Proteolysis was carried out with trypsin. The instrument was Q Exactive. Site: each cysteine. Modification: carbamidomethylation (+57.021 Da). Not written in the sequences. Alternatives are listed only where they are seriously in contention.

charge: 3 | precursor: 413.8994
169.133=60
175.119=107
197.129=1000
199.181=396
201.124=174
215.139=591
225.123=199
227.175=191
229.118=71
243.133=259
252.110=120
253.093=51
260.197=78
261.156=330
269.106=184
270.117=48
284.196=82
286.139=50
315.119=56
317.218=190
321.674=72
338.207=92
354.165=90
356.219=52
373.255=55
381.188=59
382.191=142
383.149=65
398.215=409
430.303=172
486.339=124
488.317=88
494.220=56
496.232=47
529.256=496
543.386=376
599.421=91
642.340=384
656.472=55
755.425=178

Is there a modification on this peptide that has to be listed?
No, there is none to report.

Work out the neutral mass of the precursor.
The m/z less the proton mass (1.00728), all multiplied by 3, is 1238.676 Da.

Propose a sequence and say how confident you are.
#1 ELELLLMHNK	99%

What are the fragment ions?
internal LL-CO 199.181, a2 215.139, b2-H2O 225.123, internal LL 227.175, b2 243.133, internal HN 252.110, y2 261.156, internal MH 269.106, y5^2 321.674, internal LEL-H2O 338.207, b3-H2O 354.165, internal LEL 356.219, y3-NH3 381.188, internal LMH 382.191, internal MHN 383.149, y3 398.215, internal LMHN 496.232, y4 529.256, y5 642.340, y6 755.425

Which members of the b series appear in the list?
b2.

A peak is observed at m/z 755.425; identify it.
The ion observed at m/z 755.425 is y6. It represents the last 6 residues (LLMHNK), charge 1+.